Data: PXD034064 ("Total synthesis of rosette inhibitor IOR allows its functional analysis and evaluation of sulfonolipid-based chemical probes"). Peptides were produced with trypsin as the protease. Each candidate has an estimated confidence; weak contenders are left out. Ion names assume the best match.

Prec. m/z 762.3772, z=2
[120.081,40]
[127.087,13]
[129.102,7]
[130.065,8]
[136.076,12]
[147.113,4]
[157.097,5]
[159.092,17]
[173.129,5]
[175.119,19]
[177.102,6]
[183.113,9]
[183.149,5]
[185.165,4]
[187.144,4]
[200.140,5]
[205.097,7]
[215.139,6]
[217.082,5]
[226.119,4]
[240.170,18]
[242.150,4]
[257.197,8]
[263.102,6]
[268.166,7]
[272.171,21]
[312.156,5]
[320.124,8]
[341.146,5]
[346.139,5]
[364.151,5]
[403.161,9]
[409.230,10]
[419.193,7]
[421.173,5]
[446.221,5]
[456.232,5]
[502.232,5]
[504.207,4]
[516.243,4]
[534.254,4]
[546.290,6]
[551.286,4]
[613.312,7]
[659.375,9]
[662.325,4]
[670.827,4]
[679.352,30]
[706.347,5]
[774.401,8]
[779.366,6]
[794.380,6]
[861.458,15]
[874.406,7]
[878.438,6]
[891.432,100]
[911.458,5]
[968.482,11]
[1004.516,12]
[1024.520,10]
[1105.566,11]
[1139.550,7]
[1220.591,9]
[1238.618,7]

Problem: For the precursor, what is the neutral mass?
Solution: 1522.740 Da, which is the difference m/z − 1.00728 multiplied by 2.

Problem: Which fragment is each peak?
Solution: [(175.119, "y1 +R"), (679.352, "y5"), (794.380, "y6 +D"), (891.432, "y7 +P"), (446.221, "y7++"), (1004.516, "y8 +L"), (1105.566, "y9 +T"), (1220.591, "y10 +D"), (157.097, "b2 +VG"), (419.193, "b4 +FD"), (662.325, "y5-NH3"), (874.406, "y7-NH3"), (502.232, "b5-H2O"), (129.102, "a2"), (177.102, "int(GF-CO)"), (187.144, "int(TL-CO)"), (205.097, "int(GF)"), (215.139, "int(TL)"), (217.082, "int(DT)"), (263.102, "int(FD)"), (320.124, "int(GFD)"), (341.146, "int(PDQ)"), (346.139, "int(FDT-H2O)"), (364.151, "int(FDT)"), (421.173, "int(GFDT)"), (504.207, "int(PDQY)"), (120.081, "Imm-F"), (136.076, "Imm-Y")]

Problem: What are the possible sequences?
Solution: VGFDTLPDQYVNR, 99%

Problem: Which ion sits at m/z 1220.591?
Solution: Peak m/z 1220.591 -> y10: the last 10 residues (DTLPDQYVNR), charge 1+.